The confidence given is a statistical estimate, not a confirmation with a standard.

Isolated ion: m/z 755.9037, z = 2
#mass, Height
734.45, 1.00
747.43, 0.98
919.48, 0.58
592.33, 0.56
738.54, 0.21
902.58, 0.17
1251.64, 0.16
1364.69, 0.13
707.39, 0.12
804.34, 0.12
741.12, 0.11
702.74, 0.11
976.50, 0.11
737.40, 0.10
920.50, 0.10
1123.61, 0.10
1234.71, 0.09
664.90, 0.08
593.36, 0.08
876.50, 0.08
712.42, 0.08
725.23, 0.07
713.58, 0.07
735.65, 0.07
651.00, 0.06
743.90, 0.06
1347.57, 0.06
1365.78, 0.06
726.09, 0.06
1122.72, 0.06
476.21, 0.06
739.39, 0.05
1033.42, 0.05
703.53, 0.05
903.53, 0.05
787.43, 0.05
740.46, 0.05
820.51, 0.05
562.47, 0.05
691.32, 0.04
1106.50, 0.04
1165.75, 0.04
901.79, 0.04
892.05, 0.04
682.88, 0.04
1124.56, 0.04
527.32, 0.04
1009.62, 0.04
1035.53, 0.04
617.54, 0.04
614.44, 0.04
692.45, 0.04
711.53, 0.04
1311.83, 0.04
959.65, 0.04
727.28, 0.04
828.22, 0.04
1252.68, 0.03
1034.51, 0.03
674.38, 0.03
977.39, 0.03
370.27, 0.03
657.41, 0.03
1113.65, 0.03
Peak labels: b_7 919.48; y_5 592.33; b_7-NH3 902.58; b_10 1251.64; b_11 1364.69; y_6 707.39; b_6 804.34; b_8 976.50; b_7 isotope 920.50; b_9 1123.61; b_10-NH3 1234.71; y_5 isotope 593.36; b_11 isotope 1365.78; b_3 476.21; b_7-NH3 isotope 903.53; b_6-NH3 787.43; y_7 820.51; b_5 691.32; b_9-NH3 1106.50; b_9 isotope 1124.56; y_9 1035.53; y_11 1311.83; b_10 isotope 1252.68; b_5-NH3 674.38; b_8 isotope 977.39; y_3-H2O 370.27
First choice: (carb)-RYLSQIDGFQLK
ID confidence: moderate, 70%
Runners-up: anything else [very low, 30%]
Neutral mass: 1509.793 Da

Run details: The biological source of the sample is Bacillus subtilis subsp. subtilis str. 168. Sample details: strain: 168 trp+; material: cells; extract: Lys-C digest; method: LTQ Orbitrap Elite, CID. For these spectra the fragmentation method was CID. Fragment tolerance: 0.5 m/z.